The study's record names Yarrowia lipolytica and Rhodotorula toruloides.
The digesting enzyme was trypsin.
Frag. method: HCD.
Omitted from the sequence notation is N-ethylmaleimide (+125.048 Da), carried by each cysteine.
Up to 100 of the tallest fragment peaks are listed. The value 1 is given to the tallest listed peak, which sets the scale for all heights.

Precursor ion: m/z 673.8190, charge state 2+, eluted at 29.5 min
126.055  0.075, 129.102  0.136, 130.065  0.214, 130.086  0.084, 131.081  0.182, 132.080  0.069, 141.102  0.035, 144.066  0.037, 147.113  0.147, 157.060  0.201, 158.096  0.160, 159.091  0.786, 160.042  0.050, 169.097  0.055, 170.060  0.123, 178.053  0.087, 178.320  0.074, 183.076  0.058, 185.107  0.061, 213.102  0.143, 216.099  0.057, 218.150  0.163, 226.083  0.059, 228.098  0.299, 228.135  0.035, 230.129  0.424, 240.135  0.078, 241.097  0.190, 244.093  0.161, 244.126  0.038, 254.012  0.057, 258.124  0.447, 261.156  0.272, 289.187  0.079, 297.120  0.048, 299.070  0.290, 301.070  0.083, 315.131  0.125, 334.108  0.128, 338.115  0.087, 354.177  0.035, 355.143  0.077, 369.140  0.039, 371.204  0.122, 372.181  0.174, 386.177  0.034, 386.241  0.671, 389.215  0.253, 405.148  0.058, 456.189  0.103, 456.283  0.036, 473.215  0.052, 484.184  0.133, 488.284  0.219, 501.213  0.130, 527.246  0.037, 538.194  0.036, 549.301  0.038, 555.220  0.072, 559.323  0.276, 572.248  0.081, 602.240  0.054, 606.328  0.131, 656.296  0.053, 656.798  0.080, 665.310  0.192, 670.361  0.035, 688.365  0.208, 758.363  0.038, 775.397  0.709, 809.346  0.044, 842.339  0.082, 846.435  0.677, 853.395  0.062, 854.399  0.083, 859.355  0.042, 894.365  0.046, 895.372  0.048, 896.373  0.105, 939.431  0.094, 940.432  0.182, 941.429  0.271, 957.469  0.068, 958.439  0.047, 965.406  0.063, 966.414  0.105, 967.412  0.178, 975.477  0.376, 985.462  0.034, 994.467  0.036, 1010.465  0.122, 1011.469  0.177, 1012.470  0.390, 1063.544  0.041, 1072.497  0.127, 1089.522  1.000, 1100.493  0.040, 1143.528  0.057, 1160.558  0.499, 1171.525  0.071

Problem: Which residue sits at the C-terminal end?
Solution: Lysine [K].

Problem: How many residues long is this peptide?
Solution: 12 residues long.

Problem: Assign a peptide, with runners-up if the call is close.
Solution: WANEASEAVQNK
Reliability: confident, 99%
Next best: none

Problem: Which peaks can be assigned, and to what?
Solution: y1 (147.113), y2 (261.156), y3 (389.215), y4 (488.284), y5 (559.323), y6 (688.365), y7 (775.397), y8 (846.435), y9 (975.477), y10 (1089.522), y11 (1160.558), b2 (258.124), b4 (501.213), b5 (572.248), b8 (859.355), b9 (958.439), y1-H2O (129.102), y1-NH3 (130.086), y3-H2O (371.204), y6-H2O (670.361), y9-H2O (957.469), y10-NH3 (1072.497), y11-NH3 (1143.528), b3-NH3 (355.143), b4-NH3 (484.184), b5-NH3 (555.220), b8-NH3 (842.339), a2 (230.129), a4 (473.215), precursor-NH3++ (665.310), internal-NE-CO (216.099), internal-NE-H2O (226.083), internal-VQ (228.135), internal-NE (244.093), internal-ANE-H2O (297.120), internal-ANE (315.131), imm(W) (159.091)

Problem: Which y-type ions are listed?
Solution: y1, y2, y3, y4, y5, y6, y7, y8, y9, y10 and y11.

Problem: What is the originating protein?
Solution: Coatomer subunit gamma (FGENESH: predicted gene_5.326, A0A0K3CEE4, Rhodotorula toruloides), residues 173 to 184.

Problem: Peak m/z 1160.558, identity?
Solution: m/z 1160.558 is y11: the last 11 residues (ANEASEAVQNK), charge 1+.